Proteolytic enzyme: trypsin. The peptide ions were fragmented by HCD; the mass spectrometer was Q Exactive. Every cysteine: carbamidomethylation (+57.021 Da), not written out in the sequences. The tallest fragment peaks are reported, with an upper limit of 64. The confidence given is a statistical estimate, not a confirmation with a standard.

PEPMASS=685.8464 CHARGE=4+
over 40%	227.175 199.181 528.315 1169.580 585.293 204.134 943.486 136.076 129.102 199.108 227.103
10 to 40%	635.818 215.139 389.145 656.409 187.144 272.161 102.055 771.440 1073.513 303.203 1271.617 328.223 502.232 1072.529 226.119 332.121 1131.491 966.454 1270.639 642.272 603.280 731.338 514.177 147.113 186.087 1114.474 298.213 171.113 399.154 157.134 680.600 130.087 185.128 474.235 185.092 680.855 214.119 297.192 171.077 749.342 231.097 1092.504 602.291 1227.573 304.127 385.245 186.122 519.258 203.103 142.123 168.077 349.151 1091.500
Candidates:
1. QGYGLTETTSAILITPEGDDKPGAVGK with a sodium ion in place of a proton (+21.982 Da); the site is not settled [high, 90%]
Precursor neutral mass: 2739.356 Da
Identified fragments: 147.113 -> y1 | 204.134 -> y2 | 303.203 -> y3 | 528.315 -> y6 | 656.409 -> y7 | 771.440 -> y8 | 943.486 -> y10 | 1072.529 -> y11 | 1169.580 -> y12 | 585.293 -> y12++ | 1270.639 -> y13 | 635.818 -> y13++ | 186.087 -> b2 | 349.151 -> b3 | 519.258 -> b5 | 1131.491 -> b11 | 129.102 -> y1-H2O | 130.087 -> y1-NH3 | 186.122 -> y2-H2O | 168.077 -> b2-H2O | 332.121 -> b3-NH3 | 389.145 -> b4-NH3 | 502.232 -> b5-NH3 | 602.291 -> b6-H2O | 603.280 -> b6-NH3 | 1114.474 -> b11-NH3 | 157.134 -> int AI-CO | 171.113 -> int GL | 185.092 -> int TT-H2O | 185.128 -> int AI | 187.144 -> int LT-CO | 199.108 -> int TP | 199.181 -> int IL-CO | 203.103 -> int TT | 215.139 -> int LT | 226.119 -> int PGA | 227.103 -> int PE | 227.175 -> int IL | 272.161 -> int GLT | 298.213 -> int AIL | 328.223 -> int LIT | 385.245 -> int SAIL | 399.154 -> int PEGD | 514.177 -> int PEGDD | 642.272 -> int PEGDDK | 102.055 -> Imm-E | 136.076 -> Imm-Y